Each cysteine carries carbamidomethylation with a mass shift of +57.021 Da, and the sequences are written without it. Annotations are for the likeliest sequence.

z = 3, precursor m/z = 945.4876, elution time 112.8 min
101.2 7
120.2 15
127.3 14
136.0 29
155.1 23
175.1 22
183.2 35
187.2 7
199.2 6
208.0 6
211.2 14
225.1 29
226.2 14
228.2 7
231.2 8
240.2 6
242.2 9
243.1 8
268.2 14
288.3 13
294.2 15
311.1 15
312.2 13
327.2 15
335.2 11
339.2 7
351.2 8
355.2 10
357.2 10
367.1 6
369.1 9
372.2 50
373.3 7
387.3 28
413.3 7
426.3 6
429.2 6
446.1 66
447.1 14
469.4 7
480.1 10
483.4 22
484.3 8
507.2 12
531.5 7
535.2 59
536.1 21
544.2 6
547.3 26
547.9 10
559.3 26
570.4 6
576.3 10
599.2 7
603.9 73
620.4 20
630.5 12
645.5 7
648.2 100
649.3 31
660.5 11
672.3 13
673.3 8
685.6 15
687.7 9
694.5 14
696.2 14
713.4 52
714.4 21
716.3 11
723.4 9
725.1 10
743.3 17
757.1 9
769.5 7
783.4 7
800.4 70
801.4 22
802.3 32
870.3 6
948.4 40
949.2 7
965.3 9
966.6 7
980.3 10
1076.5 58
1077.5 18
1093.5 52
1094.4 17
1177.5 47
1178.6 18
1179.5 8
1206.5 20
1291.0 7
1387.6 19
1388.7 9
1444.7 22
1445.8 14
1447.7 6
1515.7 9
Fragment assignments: 175.1 (y1) | 288.3 (y2) | 387.3 (y3) | 713.4 (y6) | 357.2 (y6 2+) | 800.4 (y7) | 1076.5 (y9) | 1177.5 (y10) | 1387.6 (y12) | 694.5 (y12 2+) | 1444.7 (y13) | 1515.7 (y14) | 225.1 (b2) | 372.2 (b3) | 535.2 (b4) | 268.2 (b4 2+) | 648.2 (b5) | 802.3 (b7) | 965.3 (b8) | 483.4 (b8 2+) | 1093.5 (b9) | 547.3 (b9 2+) | 1206.5 (b10) | 603.9 (b10 2+) | 660.5 (b11 2+) | 696.2 (b12 2+) | 1447.7 (b13) | 783.4 (y7-NH3) | 507.2 (a4) | 136.0 (immonium Y) | 536.1 (b4 isotope) | 649.3 (b5 isotope) | 714.4 (y6 isotope) | 801.4 (y7 isotope) | 1077.5 (y9 isotope) | 1094.4 (b9 isotope) | 1388.7 (y12 isotope) | 1445.8 (y13 isotope)
Sequences that fit:
1. SHFYIPGYQLLAGPLTEFSPNDVLR: 99%
Calculated monoisotopic mass: 2833.4439 Da; Matched intensity: 59%; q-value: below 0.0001; From protein: Uncharacterized protein (SPN3US_0013, G5DEA6); Residues: 5-29; Observed mass: 2833.441 Da; Order not fixed by the main ion series: S1-H2, P6-G7, P14-L15, E17-F18, P20-D22

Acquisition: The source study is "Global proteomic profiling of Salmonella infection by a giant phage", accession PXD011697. Derived from Salmonella phage SPN3US. Sample details: material: cells; medium: M9CA medium with glucose. Digested with trypsin. These spectra were measured on Orbitrap Fusion Lumos. MS2 resolution: low (0.5 m/z tolerance).